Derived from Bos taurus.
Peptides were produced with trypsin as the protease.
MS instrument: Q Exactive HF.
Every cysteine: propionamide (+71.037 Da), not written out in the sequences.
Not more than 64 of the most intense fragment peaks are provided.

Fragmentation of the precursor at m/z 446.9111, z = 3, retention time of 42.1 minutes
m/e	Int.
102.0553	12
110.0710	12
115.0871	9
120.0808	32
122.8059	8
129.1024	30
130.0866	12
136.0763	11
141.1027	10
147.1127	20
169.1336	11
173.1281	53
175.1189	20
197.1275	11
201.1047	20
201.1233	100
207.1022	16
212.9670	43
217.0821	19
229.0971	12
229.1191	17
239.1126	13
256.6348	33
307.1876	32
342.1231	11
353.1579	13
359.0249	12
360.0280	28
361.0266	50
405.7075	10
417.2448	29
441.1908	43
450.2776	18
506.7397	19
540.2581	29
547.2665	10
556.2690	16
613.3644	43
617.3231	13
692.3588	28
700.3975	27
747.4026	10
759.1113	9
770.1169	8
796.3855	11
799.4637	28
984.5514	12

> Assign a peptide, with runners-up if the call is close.
HGM(ox)VVVSPVLER 99%

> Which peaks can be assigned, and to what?
imm(E) = 102.0553, imm(H) = 110.0710, y1 = 175.1189, y5^2 = 307.1876, b3 = 342.1231, y3 = 417.2448, b4 = 441.1908, b5 = 540.2581, y5 = 613.3644, y6 = 700.3975, y7 = 799.4637

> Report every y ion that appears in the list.
y1, y3, y5, y6 and y7.